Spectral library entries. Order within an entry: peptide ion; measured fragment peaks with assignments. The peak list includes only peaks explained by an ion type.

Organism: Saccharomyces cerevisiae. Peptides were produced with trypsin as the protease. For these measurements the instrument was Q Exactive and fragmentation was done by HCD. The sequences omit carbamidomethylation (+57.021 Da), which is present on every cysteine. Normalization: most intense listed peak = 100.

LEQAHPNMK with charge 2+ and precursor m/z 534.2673
84.0453, 27 (imm E-H2O);
84.0816, 65 (imm K-NH3);
86.0972, 100 (imm L/I);
87.0560, 23 (imm N);
101.0714, 47 (imm Q);
102.0556, 13 (imm E);
110.0722, 25 (imm H);
129.1026, 85 (y1-H2O+);
130.0867, 21 (y1-NH3+);
147.1132, 46 (y1+);
215.1398, 48 (a2+);
243.1325, 27 (b2+);
278.1532, 13 (y2+);
371.1917, 13 (b3+);
395.6950, 13 (b7++);
404.6935, 26 (y7-NH3++);
413.2089, 9 (y7++);
442.2314, 8 (b4+);
468.7224, 25 (y8-H2O++);
472.2227, 10 (y4-NH3+);
477.7293, 10 (y8++);
489.2514, 65 (y4+);
551.2906, 7 (a5+);
579.2946, 13 (b5+);
626.3087, 16 (y5+);
697.3455, 25 (y6+);
808.3757, 25 (y7-NH3+);
825.4022, 20 (y7+);
921.4141, 8 (b8+)
How sure: 99%

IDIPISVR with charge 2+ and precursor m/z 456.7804
70.0660, 18 (imm P);
72.0816, 16 (imm V);
86.0972, 100 (imm L/I);
88.0401, 7 (imm D);
112.0876, 2 (imm R-NH3);
175.1194, 7 (y1+);
183.1495, 5 (internal-IP-CO);
187.1077, 12 (internal-SV);
201.1237, 6 (a2+);
211.1447, 2 (internal-IP);
229.1188, 12 (b2+);
286.1804, 11 (y5++);
342.2033, 2 (b3+);
474.3044, 3 (y4+);
571.3572, 32 (y5+);
684.4417, 4 (y6+);
799.4625, 3 (y7+)
How sure: 98%

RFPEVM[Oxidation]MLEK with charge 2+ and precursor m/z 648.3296
102.0558, 7 (imm E);
104.0534, 6 (imm M);
120.0813, 6 (imm F);
129.1026, 20 (y1-H2O+);
130.0865, 10 (y1-NH3+);
147.1129, 22 (y1+);
258.1452, 10 (y2-H2O+);
276.1545, 8 (y2+);
304.1766, 3 (b2+);
388.6915, 14 (b6++);
389.2415, 5 (y3+);
454.2156, 4 (b7++);
510.7568, 3 (b8++);
530.2697, 4 (b4+);
601.3478, 3 (a5+);
616.3297, 100 (p-CH4SO++);
629.3372, 6 (b5+);
639.3218, 7 (p-H2O++);
639.8149, 7 (p-NH3++);
712.3777, 2 (b6-CH4SO+);
776.3754, 10 (b6+);
843.4157, 5 (b7-CH4SO+);
879.4205, 3 (a7+);
907.4180, 11 (b7+);
992.4890, 4 (y8+);
1020.5093, 8 (b8+);
1085.5497, 9 (b9-CH4SO+);
1149.5466, 7 (b9+)
How sure: 95%

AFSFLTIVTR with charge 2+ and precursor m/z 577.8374
86.0972, 100 (imm L/I);
120.0814, 53 (imm F);
173.1289, 46 (internal-VT-CO);
191.1185, 54 (a2+);
201.1236, 25 (internal-VT);
219.1126, 27 (b2+);
235.1071, 10 (internal-FS);
288.1354, 12 (b3-H2O+);
306.1437, 10 (b3+);
488.3196, 13 (y4+);
589.3664, 34 (y5+);
702.4492, 26 (y6+);
849.5151, 21 (y7+);
936.5552, 47 (y8+)
How sure: 90%

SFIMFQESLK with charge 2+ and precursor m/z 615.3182
86.0972, 100 (imm L/I);
101.0717, 8 (imm Q);
102.0558, 4 (imm E);
120.0811, 43 (imm F);
129.1025, 8 (y1-H2O+);
130.0865, 3 (y1-NH3+);
147.1126, 17 (y1+);
173.1286, 10 (internal-SL-CO);
183.1137, 4 (internal-SL-H2O);
201.1234, 16 (internal-SL);
207.1131, 90 (a2+);
217.1372, 12 (internal-IM-CO);
235.1078, 71 (b2+);
245.1322, 7 (internal-IM);
260.1970, 4 (y2+);
276.1337, 6 (internal-FQ);
347.2286, 4 (y3+);
348.1914, 15 (b3+);
476.2701, 11 (y4+);
587.2972, 6 (y5-NH3+);
604.3275, 7 (y5+);
751.3978, 49 (y6+);
882.4391, 71 (y7+);
995.5211, 39 (y8+)
How sure: 99%

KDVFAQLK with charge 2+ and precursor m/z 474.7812
72.0817, 40 (imm V);
84.0455, 7 (imm Q-NH3);
84.0816, 74 (imm K-NH3);
86.0972, 100 (imm L/I);
88.0401, 6 (imm D);
101.0716, 11 (imm Q);
101.1079, 4 (a1+);
120.0813, 40 (imm F);
129.1025, 71 (y1-H2O+);
130.0867, 17 (y1-NH3+);
147.1130, 33 (y1+);
226.1202, 7 (b2-H2O+);
227.1031, 7 (b2-NH3+);
260.1981, 17 (y2+);
388.2597, 7 (y3+);
459.2939, 6 (y4+);
466.2714, 21 (p-NH3++);
606.3605, 14 (y5+);
705.4308, 13 (y6+);
820.4534, 15 (y7+)
How sure: 99%